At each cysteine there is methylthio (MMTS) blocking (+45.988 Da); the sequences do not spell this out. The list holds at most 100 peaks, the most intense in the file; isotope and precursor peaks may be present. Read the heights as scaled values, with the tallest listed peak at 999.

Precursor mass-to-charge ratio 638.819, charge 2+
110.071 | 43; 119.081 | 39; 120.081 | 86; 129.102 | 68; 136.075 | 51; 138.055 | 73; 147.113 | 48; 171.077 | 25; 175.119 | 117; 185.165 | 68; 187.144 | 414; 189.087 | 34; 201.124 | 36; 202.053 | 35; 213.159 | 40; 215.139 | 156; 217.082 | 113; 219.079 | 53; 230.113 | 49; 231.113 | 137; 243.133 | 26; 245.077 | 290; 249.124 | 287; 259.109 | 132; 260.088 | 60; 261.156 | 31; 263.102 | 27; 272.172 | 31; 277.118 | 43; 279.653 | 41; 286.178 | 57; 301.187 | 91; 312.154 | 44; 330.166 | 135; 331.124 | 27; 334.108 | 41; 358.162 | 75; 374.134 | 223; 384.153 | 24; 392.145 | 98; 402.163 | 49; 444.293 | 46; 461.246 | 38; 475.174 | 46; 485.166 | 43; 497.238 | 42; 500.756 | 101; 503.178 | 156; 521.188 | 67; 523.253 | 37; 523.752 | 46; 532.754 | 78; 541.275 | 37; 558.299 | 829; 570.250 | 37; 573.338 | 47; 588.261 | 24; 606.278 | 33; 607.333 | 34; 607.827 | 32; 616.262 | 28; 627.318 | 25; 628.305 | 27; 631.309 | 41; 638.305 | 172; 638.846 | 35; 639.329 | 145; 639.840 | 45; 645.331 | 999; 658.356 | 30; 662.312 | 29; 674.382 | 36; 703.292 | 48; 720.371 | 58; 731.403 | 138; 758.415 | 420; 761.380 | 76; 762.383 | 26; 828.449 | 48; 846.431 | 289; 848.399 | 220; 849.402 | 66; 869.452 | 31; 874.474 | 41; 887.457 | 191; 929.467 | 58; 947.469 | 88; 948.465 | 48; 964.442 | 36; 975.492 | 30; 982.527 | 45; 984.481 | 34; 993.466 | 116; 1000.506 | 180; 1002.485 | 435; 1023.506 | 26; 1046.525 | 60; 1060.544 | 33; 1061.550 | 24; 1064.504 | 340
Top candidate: TDLVSEEELNK
Confidence: high
Next best: none found
Modifications: none; Formula: C53H89N13O23; Theoretical neutral mass: 1275.6194 Da; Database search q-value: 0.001
Fragment assignments: {"129.102": "y1-H2O", "147.113": "y1", "189.087": "a2", "217.082": "b2", "261.156": "y2", "312.154": "b3-H2O", "330.166": "b3", "848.399": "y7", "849.402": "y7 iso1", "947.469": "y8", "948.465": "y8 iso1", "1060.544": "y9", "1061.550": "y9 iso1"}
Apparently also in the isolation window: EFDELSPSAQR, 2+, precursor 639.80. Ions: y1 175.119, b2 277.118, b3 392.145, y4 461.246, b4 521.188, y5 558.299, y6 645.331, y7 758.415, y8 887.457, y9 1002.485

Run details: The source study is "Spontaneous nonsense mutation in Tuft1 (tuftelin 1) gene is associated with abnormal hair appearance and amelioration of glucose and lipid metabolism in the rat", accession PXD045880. The sample was taken from Rattus norvegicus. Proteins were digested with trypsin. Note that the data were acquired on Orbitrap Exploris 480 with HCD fragmentation.